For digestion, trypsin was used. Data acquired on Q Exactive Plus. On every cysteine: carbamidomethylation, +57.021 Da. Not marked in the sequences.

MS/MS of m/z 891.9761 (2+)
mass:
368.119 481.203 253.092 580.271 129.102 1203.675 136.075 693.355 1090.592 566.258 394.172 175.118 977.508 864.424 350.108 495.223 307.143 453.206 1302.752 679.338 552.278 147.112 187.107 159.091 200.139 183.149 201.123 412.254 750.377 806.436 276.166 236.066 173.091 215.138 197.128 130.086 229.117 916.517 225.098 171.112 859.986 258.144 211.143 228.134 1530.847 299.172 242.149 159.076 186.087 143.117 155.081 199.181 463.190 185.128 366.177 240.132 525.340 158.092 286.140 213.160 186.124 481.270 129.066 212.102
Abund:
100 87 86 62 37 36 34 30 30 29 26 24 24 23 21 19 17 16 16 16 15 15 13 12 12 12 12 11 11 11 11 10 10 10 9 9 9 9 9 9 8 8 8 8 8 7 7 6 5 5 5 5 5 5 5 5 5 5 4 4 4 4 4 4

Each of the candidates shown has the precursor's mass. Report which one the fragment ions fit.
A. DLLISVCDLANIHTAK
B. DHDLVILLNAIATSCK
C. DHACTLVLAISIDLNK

Pick B, DHDLVILLNAIATSCK.

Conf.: 99%
Peak identities: 129.102 [y1-H2O], 130.086 [y1-NH3], 147.112 [y1], 155.081 [AT-H2O internal], 158.092 [NA-CO internal], 173.091 [AT internal], 185.128 [AI internal], 186.087 [NA internal], 200.139 [LN-CO internal], 201.123 [DL-CO internal], 213.160 [LV internal], 225.098 [a2], 228.134 [LN internal], 229.117 [DL internal], 253.092 [b2], 299.172 [LNA internal], 307.143 [y2], 350.108 [b3-H2O], 366.177 [HDL internal], 368.119 [b3], 394.172 [y3], 412.254 [LLNA internal], 453.206 [a4], 463.190 [b4-H2O], 481.203 [b4], 495.223 [y4], 552.278 [a5], 566.258 [y5], 580.271 [b5], 679.338 [y6], 693.355 [b6], 750.377 [y7], 806.436 [b7], 864.424 [y8], 977.508 [y9], 1090.592 [y10], 1203.675 [y11], 1302.752 [y12], 1530.847 [y14]